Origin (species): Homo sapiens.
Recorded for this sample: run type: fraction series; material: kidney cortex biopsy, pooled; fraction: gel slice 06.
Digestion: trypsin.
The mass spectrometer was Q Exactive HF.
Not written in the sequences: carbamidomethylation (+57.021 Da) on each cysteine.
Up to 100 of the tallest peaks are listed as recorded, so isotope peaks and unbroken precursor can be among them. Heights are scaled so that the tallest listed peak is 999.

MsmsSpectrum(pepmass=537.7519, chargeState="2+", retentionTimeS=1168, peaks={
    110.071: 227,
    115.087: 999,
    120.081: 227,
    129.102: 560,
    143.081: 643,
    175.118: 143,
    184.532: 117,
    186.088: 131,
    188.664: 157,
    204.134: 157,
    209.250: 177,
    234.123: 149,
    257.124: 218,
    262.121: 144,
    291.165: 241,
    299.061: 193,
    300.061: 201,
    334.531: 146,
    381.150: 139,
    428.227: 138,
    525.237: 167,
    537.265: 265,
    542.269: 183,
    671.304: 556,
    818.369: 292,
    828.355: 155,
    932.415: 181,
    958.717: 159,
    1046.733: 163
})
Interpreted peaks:
a2: 115.087
b2: 143.081
y1-H2O: 129.102
y6: 671.304
y7: 818.369
y3: 291.165
imm(F): 120.081
imm(H): 110.071
b3: 257.124
y5: 542.269
y8: 932.415
y5-NH3: 525.237
y2: 204.134
internal ENH: 381.150
y4: 428.227
internal AN: 186.088
Potential peptides:
1) AANFENHSGK, near certain
Modifications: none; Chemical formula: C45H67N15O16; Theoretical neutral mass: 1073.4890 Da; Mass error: +0.2 ppm; Matched intensity: 70%; Bonds covered: 7 of 9; Species: Homo sapiens; Neutral mass: 1073.489 Da; Order taken from the database: G9-K10